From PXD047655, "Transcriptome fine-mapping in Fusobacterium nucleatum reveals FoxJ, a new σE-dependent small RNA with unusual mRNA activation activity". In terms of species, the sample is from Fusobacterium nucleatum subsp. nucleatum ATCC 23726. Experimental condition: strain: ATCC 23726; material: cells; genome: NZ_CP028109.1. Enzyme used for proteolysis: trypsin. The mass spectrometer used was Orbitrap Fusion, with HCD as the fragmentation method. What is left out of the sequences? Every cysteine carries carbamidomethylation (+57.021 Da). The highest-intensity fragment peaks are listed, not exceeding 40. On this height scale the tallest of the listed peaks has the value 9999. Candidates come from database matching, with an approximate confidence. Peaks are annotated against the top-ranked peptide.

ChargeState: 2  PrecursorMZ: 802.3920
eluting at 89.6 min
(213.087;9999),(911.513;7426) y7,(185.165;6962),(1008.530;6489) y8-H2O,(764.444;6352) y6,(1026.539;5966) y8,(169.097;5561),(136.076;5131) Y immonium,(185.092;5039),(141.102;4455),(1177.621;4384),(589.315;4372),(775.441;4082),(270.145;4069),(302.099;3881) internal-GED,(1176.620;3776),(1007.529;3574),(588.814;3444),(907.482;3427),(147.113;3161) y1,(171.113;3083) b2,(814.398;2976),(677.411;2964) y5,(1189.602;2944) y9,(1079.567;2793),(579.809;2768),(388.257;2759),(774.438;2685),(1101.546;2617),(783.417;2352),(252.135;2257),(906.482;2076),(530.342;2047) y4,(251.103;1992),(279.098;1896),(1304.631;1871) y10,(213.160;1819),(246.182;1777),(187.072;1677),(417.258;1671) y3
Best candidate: IGEDYDFSFLNRK
Confidence in the match: very high
Modifications: none
Calculated monoisotopic mass: 1602.7678 Da
Matched intensity: 36%
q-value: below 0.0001
Precursor neutral mass: 1602.769 Da
Stretches of unproven order: I1-G2, N11-R12